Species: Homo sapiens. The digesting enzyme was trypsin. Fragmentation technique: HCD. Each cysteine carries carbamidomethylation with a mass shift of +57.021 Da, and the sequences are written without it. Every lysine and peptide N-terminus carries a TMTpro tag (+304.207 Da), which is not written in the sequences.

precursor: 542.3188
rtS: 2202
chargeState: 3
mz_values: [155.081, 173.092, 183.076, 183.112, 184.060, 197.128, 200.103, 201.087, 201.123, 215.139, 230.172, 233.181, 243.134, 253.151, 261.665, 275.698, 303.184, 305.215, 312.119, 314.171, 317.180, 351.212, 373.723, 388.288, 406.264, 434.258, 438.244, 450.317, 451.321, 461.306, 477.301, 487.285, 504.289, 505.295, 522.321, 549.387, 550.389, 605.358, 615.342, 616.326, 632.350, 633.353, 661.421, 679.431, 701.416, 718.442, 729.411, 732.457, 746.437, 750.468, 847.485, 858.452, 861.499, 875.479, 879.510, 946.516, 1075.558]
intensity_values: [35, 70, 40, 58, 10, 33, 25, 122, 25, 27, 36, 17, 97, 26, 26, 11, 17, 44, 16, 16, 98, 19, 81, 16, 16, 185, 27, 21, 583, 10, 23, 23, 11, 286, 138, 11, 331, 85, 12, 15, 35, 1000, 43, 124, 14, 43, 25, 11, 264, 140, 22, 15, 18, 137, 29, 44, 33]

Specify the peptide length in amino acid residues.
It contains 9 residues.

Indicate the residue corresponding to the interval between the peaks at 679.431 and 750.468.
Here the gap is 71.037, a match for alanine (A) with its residue mass of 71.037.

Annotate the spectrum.
173.09: int(EA-CO)
183.08: int(EA-H2O)
200.10: int(AQ)
201.09: int(EA)
215.14: int(LE-CO)
243.13: int(LE)
275.70: y2++
305.22: whole tag
314.17: int(LEA)
406.26: a1+
434.26: b1+
451.32: y1+
477.30: a2+
487.29: b2-H2O+
505.30: b2+
550.39: y2+
605.36: a3+
615.34: b3-H2O+
616.33: b3-NH3+
633.35: b3+
661.42: y3-H2O+
679.43: y3+
718.44: a4+
729.41: b4-NH3+
732.46: y4-H2O+
746.44: b4+
750.47: y4+
847.49: a5+
858.45: b5-NH3+
861.50: y5-H2O+
875.48: b5+
879.51: y5+
946.52: b6+
1075.56: b7+

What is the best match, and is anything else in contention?
EAQLEAEVK
Confidence in the match: 99%